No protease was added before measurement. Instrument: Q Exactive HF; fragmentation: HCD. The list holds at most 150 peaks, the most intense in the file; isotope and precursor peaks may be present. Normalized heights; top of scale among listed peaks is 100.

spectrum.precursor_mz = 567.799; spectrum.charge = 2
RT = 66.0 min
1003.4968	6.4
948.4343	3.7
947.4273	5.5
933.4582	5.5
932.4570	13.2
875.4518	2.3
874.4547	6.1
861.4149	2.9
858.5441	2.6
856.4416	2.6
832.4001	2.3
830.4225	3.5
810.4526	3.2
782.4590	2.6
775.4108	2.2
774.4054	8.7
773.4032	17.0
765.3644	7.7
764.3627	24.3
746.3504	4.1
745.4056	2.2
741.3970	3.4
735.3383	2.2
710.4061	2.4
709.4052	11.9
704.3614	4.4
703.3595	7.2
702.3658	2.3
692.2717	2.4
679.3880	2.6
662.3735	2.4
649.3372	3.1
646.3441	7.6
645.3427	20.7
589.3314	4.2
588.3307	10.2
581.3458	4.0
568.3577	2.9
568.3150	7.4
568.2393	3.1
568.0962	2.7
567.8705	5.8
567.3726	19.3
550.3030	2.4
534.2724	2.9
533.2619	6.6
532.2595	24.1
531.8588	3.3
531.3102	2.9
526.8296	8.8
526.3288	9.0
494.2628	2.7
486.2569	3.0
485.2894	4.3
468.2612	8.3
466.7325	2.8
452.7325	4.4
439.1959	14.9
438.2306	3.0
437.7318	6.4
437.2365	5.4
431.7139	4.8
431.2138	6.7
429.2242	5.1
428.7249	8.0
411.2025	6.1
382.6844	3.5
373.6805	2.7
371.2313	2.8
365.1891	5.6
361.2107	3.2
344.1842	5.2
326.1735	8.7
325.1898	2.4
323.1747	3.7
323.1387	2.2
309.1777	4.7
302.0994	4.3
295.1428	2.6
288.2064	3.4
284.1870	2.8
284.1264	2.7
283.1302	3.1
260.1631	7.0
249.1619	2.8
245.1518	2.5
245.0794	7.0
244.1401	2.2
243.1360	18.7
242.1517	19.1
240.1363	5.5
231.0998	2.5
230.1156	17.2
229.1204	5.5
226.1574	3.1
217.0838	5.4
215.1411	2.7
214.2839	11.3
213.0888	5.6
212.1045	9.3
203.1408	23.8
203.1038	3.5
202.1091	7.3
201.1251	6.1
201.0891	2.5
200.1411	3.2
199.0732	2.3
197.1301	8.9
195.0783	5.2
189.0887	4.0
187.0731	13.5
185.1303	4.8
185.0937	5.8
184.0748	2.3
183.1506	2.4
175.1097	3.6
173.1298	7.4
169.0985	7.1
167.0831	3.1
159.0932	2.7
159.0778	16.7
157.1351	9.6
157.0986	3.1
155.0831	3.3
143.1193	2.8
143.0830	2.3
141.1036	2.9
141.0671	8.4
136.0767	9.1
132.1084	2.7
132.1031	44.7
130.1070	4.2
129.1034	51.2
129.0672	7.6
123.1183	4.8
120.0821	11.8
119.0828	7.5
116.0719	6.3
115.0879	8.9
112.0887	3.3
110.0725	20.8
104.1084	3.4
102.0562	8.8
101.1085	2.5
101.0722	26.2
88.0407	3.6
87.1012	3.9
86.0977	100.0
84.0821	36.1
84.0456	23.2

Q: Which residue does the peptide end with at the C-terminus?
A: L/I = leucine or isoleucine.

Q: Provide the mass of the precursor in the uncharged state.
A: Take the m/z, subtract 1.00728, multiply what remains by 2, and you get 1133.583 Da.

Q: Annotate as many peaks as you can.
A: 132.1031 y1 +L, 203.1408 y2 +A, 371.2313 y4 +PA, 486.2569 y5 +D, 231.0998 b2 +TE, 439.1959 b4 +AH, 649.3372 b6 +PI, 764.3627 b7 +D, 382.6844 b7^2, 861.4149 b8 +P, 431.2138 b8^2, 932.4570 b9 +A, 466.7325 b9^2, 1003.4968 b10 +A, 185.1303 y2-H2O, 213.0888 b2-H2O, 284.1264 b3-H2O, 746.3504 b7-H2O, 373.6805 b7-H2O^2, 203.1038 a2, 411.2025 a4, 240.1363 int PAA, 326.1735 int PID, 494.2628 int PIDPA, 84.0456 E-H2O immonium, 86.0977 L/I immonium, 88.0407 D immonium, 102.0562 E immonium, 110.0725 H immonium, 87.1012 L/I immonium M+1, 431.7139 b8^2 M+1, 765.3644 b7 M+1, 933.4582 b9 M+1

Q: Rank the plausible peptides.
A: TEAHPIDPAAL
Reliability: 99%

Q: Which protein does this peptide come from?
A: ER degradation-enhancing alpha-mannosidase-like protein 2 (EDEM2, Q9BV94), residues 475 to 485.